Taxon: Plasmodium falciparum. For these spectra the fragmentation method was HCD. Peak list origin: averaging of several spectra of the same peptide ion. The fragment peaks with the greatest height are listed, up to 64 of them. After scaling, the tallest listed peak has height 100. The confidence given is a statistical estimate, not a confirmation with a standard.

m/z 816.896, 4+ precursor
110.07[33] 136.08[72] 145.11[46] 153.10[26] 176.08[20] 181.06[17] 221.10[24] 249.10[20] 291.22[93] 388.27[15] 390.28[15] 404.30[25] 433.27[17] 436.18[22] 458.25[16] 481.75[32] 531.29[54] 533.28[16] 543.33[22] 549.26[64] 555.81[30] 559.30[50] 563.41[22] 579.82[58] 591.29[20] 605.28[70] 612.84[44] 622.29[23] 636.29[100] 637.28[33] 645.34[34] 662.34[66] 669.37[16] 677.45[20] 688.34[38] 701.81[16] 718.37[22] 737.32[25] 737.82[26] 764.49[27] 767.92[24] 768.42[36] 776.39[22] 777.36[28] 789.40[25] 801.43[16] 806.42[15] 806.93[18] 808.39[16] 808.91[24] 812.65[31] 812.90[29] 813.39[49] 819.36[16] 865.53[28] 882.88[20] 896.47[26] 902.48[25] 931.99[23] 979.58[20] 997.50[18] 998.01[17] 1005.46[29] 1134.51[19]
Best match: [iTRAQ4plex]-MC[Carbamidomethyl]LINNDEHMAYQYLNMNTSNK[iTRAQ4plex]K[iTRAQ4plex]
Estimated probability: 0.99
Elemental formula: C130[13C]9H222N37[15N]3O42S4
Theoretical neutral mass: 3263.5561 Da
Share of listed intensity explained: 50%
Backbone bonds with an ion: 18 of 22
Fragment assignments:
- 110.07: immonium H
- 136.08: immonium Y
- 145.11: tag ion
- 291.22: y(1)+
- 433.27: y(5)++
- 436.18: b(2)+
- 549.26: b(3)+
- 555.81: y(7)++
- 563.41: y(2)+
- 612.84: y(8)++
- 636.29: b(9)++
- 669.37: y(9)++
- 677.45: y(3)+
- 701.81: b(10)++
- 737.32: b(11)++
- 737.82: b(11)++ isotope
- 764.49: y(4)+
- 776.39: b(5)+
- 806.42: y(11)-NH3++
- 806.93: y(11)-NH3++ isotope
- 812.65: p-NH3++++
- 812.90: p-NH3++++ isotope
- 865.53: y(5)+
- 882.88: b(13)++
- 896.47: y(12)++
- 931.99: y(13)++
- 979.58: y(6)+
- 997.50: y(14)++
- 998.01: y(14)++ isotope
- 1005.46: b(7)+
- 1134.51: b(8)+